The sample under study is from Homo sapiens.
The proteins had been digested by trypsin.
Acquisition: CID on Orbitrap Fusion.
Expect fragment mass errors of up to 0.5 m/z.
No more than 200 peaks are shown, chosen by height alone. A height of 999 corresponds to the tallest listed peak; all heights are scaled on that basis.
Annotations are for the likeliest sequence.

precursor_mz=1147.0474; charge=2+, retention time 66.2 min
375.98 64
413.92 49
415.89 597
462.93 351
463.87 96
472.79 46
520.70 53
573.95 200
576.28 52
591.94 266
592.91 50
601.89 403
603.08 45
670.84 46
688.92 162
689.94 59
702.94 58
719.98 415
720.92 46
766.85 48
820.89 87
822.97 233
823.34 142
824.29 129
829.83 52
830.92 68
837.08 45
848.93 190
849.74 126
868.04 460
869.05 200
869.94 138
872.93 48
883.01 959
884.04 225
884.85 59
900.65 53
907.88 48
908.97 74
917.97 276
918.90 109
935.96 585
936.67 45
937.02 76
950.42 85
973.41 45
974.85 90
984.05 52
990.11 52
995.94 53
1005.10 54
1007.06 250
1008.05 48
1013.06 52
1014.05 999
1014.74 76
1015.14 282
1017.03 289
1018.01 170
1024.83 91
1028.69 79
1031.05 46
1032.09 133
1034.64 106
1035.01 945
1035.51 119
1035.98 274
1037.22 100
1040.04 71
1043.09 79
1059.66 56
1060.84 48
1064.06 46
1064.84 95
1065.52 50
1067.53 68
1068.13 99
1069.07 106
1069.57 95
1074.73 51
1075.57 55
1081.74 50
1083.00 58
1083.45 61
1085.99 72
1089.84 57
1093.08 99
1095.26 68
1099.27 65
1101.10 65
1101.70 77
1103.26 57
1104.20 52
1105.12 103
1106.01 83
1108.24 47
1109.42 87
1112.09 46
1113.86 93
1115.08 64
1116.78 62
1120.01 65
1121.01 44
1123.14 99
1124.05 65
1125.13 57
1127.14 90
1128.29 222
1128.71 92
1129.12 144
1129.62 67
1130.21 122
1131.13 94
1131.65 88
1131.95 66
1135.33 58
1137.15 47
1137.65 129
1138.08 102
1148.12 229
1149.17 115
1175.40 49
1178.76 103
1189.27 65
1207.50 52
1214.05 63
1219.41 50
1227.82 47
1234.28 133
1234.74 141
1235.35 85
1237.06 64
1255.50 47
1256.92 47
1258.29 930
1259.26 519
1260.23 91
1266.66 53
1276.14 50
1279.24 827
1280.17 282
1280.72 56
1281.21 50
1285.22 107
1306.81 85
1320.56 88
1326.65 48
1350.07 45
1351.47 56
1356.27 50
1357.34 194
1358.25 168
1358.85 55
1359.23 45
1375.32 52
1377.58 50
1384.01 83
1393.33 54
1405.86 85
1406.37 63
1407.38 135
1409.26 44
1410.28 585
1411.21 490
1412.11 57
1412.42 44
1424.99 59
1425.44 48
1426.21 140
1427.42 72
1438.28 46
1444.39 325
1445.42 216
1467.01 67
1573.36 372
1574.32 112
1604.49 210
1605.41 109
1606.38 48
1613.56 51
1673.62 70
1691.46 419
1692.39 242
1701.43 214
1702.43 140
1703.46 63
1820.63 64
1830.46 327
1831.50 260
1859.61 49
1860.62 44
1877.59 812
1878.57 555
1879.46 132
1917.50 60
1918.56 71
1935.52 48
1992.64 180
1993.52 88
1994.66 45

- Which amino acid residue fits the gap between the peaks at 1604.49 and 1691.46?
  Observed difference: 86.97. Matching residue: serine (S). Residue mass: 87.03.

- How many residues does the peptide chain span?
  Residue count: 16.

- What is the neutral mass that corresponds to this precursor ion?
  The expression (m/z − 1.00728) × 2 evaluates to 2292.080 Da.

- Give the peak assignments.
  375.98 (y1) | 415.89 (b2) | 462.93 (y2) | 463.87 (y2+i) | 573.95 (a4) | 591.94 (y3) | 592.91 (y3+i) | 601.89 (b4) | 603.08 (b4+i) | 688.92 (b5) | 689.94 (b5+i) | 719.98 (y4) | 720.92 (y4+i) | 848.93 (b6) | 849.74 (b6+i) | 883.01 (y5) | 884.04 (y5+i) | 917.97 (b7-H2O) | 918.90 (b7-H2O+i) | 935.96 (b7) | 1014.05 (y6) | 1017.03 (b8-H2O) | 1018.01 (b8-H2O+i) | 1035.01 (b8) | 1137.65 (p-H2O^2) | 1258.29 (y8) | 1259.26 (y8+i) | 1279.24 (b10) | 1280.17 (b10+i) | 1357.34 (y9) | 1358.25 (y9+i) | 1410.28 (b11) | 1411.21 (b11+i) | 1444.39 (y10) | 1445.42 (y10+i) | 1573.36 (b12) | 1574.32 (b12+i) | 1604.49 (y11) | 1605.41 (y11+i) | 1691.46 (y12) | 1692.39 (y12+i) | 1701.43 (b13) | 1702.43 (b13+i) | 1830.46 (b14) | 1831.50 (b14+i) | 1859.61 (y14-H2O) | 1860.62 (y14-H2O+i) | 1877.59 (y14) | 1878.57 (y14+i) | 1917.50 (b15) | 1918.56 (b15+i) | 1992.64 (y15) | 1993.52 (y15+i)

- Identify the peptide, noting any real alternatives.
  1. (tmt)-ADGESC(cam)SVLMMYQESK(tmt) - 0.99

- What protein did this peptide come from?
  Antithrombin-III (SERPINC1, P41361, Bos taurus), residues 275 to 290.

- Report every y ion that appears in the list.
  y1, y2, y3, y4, y5, y6, y8, y9, y10, y11, y12, y14 and y15.

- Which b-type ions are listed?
  b2, b4, b5, b6, b7, b8, b10, b11, b12, b13, b14 and b15.

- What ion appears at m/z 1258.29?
  m/z 1258.29 = y8; the last 8 residues (LMMYQESK), charge 1+.